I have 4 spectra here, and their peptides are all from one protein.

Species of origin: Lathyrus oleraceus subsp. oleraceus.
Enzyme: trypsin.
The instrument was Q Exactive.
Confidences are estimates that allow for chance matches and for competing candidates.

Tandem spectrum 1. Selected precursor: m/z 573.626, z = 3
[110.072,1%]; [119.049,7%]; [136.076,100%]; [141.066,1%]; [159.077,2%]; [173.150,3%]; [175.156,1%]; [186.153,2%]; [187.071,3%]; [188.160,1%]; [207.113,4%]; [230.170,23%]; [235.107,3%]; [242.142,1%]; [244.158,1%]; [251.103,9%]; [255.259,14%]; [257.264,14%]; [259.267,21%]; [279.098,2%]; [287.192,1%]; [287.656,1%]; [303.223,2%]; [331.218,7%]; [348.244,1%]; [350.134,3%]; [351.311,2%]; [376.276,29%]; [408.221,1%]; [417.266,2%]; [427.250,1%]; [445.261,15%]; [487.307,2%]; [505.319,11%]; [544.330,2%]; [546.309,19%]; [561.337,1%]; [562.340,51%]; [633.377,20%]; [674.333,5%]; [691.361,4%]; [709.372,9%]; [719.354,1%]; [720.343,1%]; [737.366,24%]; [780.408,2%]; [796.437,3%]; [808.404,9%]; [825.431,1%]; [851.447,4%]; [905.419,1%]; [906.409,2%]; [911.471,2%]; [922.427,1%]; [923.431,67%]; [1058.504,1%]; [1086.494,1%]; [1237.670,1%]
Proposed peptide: (tmt)-TNEYADYAGEK(tmt) [almost certain, 99%]
Ions assigned:
| m/z | ion |
|---|---|
| 376.276 | y1 |
| 505.319 | y2 |
| 562.340 | y3 |
| 633.377 | y4 |
| 796.437 | y5 |
| 911.471 | y6 |
| 331.218 | b1 |
| 445.261 | b2 |
| 737.366 | b4 |
| 808.404 | b5 |
| 923.431 | b6 |
| 1086.494 | b7 |
| 487.307 | y2-H2O |
| 244.158 | y2-H2O++ |
| 544.330 | y3-H2O |
| 427.250 | b2-H2O |
| 719.354 | b4-H2O |
| 720.343 | b4-NH3 |
| 905.419 | b6-H2O |
| 906.409 | b6-NH3 |
| 303.223 | a1 |
| 417.266 | a2 |
| 546.309 | a3 |
| 709.372 | a4 |
| 780.408 | a5 |
| 1058.504 | a7 |
| 159.077 | internal AD-CO |
| 187.071 | internal AD |
| 207.113 | internal YA-CO |
| 235.107 | internal YA |
| 251.103 | internal DY-CO |
| 279.098 | internal DY |
| 350.134 | internal YAD |
| 136.076 | imm Y |
| 230.170 | whole tag |

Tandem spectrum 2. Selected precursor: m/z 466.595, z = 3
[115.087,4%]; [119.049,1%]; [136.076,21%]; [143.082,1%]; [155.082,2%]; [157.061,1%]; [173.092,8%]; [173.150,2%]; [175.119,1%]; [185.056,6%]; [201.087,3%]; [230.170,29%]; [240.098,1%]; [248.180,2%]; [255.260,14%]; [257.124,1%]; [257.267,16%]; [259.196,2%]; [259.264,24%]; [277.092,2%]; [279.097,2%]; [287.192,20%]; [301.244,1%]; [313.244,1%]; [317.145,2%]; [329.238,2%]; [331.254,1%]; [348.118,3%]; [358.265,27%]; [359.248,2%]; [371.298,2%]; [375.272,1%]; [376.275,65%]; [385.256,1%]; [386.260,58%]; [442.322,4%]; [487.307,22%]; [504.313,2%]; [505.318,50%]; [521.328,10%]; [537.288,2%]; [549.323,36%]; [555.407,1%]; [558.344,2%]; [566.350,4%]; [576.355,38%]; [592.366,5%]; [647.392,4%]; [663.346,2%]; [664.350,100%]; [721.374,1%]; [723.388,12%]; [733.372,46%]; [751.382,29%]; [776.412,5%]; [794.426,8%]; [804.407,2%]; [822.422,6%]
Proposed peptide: (tmt)-GVYDSAAEK(tmt) [almost certain, 99%]
Ions assigned:
| m/z | ion |
|---|---|
| 376.275 | y1 |
| 505.318 | y2 |
| 576.355 | y3 |
| 647.392 | y4 |
| 287.192 | b1 |
| 386.260 | b2 |
| 549.323 | b3 |
| 664.350 | b4 |
| 751.382 | b5 |
| 822.422 | b6 |
| 359.248 | y1-NH3 |
| 487.307 | y2-H2O |
| 558.344 | y3-H2O |
| 733.372 | b5-H2O |
| 804.407 | b6-H2O |
| 259.196 | a1 |
| 358.265 | a2 |
| 521.328 | a3 |
| 723.388 | a5 |
| 794.426 | a6 |
| 115.087 | internal AA-CO |
| 143.082 | internal AA |
| 173.092 | internal AE-CO |
| 201.087 | internal AE |
| 279.097 | internal YD |
| 136.076 | imm Y |
| 230.170 | whole tag |

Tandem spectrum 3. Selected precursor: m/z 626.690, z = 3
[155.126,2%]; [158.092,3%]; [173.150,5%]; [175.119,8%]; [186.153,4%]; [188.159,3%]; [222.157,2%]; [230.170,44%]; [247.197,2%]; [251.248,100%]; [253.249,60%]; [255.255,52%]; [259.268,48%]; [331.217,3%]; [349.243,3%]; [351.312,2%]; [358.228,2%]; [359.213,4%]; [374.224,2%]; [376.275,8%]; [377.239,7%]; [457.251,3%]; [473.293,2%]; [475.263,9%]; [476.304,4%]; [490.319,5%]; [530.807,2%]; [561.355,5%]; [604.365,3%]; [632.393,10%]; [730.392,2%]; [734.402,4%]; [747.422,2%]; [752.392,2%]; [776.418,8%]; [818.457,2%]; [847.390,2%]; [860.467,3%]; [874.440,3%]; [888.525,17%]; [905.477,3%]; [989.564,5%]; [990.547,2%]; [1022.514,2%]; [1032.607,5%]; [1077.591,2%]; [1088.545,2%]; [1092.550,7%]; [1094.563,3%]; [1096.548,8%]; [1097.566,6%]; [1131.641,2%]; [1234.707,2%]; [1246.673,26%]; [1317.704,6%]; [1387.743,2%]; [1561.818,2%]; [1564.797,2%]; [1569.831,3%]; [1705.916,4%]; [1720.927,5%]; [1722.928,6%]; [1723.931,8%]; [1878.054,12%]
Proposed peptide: (tmt)-EGK(tmt)DTAADAANK(tmt) [almost certain, 99%]
Ions assigned:
| m/z | ion |
|---|---|
| 376.275 | y1 |
| 490.319 | y2 |
| 561.355 | y3 |
| 632.393 | y4 |
| 747.422 | y5 |
| 818.457 | y6 |
| 990.547 | y8 |
| 359.213 | b1 |
| 888.525 | b4 |
| 989.564 | b5 |
| 530.807 | b6++ |
| 1131.641 | b7 |
| 1246.673 | b8 |
| 1317.704 | b9 |
| 473.293 | y2-NH3 |
| 730.392 | y5-NH3 |
| 1088.545 | y9-NH3 |
| 331.217 | a1 |
| 1878.054 | precursor |
| 230.170 | whole tag |

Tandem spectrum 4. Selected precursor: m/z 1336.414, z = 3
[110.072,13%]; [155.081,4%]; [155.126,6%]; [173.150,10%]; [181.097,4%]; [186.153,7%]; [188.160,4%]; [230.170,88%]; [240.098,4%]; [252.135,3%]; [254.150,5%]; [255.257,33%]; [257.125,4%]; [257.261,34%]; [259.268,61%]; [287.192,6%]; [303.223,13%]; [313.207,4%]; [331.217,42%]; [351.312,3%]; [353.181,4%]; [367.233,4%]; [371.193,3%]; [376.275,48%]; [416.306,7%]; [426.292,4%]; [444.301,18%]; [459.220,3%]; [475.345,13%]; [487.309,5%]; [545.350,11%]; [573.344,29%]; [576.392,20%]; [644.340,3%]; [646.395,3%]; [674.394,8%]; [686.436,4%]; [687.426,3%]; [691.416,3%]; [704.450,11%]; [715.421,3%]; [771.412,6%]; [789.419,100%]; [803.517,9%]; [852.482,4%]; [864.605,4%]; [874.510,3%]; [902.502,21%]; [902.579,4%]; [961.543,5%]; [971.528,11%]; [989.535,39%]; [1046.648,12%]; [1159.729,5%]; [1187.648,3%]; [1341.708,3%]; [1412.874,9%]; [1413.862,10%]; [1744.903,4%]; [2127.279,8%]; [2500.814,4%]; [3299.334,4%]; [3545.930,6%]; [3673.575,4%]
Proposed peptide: (tmt)-TIETDLSPTATQQQHVEEK(tmt)PGVIGSVVQTVK(tmt) [almost certain, 99%]
Ions assigned:
| m/z | ion |
|---|---|
| 376.275 | y1 |
| 475.345 | y2 |
| 576.392 | y3 |
| 704.450 | y4 |
| 803.517 | y5 |
| 902.579 | y6 |
| 1046.648 | y8 |
| 1159.729 | y9 |
| 1412.874 | y12 |
| 2127.279 | y16 |
| 331.217 | b1 |
| 444.301 | b2 |
| 573.344 | b3 |
| 674.394 | b4 |
| 789.419 | b5 |
| 902.502 | b6 |
| 989.535 | b7 |
| 686.436 | y4-H2O |
| 687.426 | y4-NH3 |
| 3545.930 | y29-H2O |
| 426.292 | b2-H2O |
| 771.412 | b5-H2O |
| 971.528 | b7-H2O |
| 1341.708 | b11-H2O |
| 303.223 | a1 |
| 416.306 | a2 |
| 545.350 | a3 |
| 646.395 | a4 |
| 874.510 | a6 |
| 961.543 | a7 |
| 155.081 | internal PG |
| 254.150 | internal PGV |
| 257.125 | internal QQ |
| 367.233 | internal PGVI |
| 371.193 | internal PTAT |
| 487.309 | internal EK(tmt) |
| 715.421 | internal VEEK(tmt) |
| 110.072 | imm H |
| 230.170 | whole tag |

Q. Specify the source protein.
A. Late embryogenesis abundant protein ECP63-like domain-containing protein (KIW84_062107, A0A9D5A5D8, Pisum sativum).

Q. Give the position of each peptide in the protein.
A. TIETDLSPTATQQQHVEEKPGVIGSVVQTVK (15-45), GVYDSAAEK (93-101), TNEYADYAGEK (179-189), EGKDTAADAANK (232-243).

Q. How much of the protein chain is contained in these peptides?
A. Sequence coverage is 17% (63 of 373 residues).